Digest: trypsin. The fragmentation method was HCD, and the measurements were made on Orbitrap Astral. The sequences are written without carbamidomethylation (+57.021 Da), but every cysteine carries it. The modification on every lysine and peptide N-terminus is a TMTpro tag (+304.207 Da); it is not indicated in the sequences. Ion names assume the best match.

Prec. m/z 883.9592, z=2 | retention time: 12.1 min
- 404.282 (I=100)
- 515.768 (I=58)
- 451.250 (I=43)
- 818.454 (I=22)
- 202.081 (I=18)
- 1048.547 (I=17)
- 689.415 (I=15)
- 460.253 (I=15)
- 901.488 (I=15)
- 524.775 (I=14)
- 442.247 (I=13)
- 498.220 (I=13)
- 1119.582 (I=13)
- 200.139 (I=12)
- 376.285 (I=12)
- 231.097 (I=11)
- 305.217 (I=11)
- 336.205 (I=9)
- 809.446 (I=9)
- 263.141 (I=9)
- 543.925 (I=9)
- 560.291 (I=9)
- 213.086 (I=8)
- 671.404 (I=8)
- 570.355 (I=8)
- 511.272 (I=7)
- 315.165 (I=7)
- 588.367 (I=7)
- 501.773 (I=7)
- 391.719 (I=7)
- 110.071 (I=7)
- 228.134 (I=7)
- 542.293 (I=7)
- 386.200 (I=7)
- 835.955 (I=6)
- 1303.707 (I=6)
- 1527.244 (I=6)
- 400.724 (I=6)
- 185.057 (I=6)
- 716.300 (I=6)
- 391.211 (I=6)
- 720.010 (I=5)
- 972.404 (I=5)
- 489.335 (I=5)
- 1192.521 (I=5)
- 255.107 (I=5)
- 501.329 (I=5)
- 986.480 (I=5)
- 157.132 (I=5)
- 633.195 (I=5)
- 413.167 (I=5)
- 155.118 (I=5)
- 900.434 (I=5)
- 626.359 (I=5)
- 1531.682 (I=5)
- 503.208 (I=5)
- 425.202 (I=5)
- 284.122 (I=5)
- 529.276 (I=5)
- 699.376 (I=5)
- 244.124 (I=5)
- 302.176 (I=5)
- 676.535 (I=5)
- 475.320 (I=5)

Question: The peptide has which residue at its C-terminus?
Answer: Residue: methionine (M).

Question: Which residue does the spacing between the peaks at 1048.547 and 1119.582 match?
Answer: The separation is 71.035, consistent with alanine (A) at residue mass 71.037.

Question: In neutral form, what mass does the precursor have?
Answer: A neutral mass of 1765.904 Da follows from (m/z − 1.00728) × 2.

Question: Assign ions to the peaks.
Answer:
ion	m/z
y2	263.141
tag ion	305.217
SNL internal	315.165
a1	376.285
LASN internal	386.200
b1	404.282
b2	501.329
b3-H2O	570.355
b3	588.367
b4-H2O	671.404
b4	689.415
b5	818.454
b6-H2O	901.488
b7	1048.547
b8	1119.582
b10	1303.707

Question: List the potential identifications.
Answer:
- VPSTETEALASNLM, probability 99%

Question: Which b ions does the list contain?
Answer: b1, b2, b3, b4, b5, b7, b8 and b10.

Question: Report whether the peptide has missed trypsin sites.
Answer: Zero missed sites.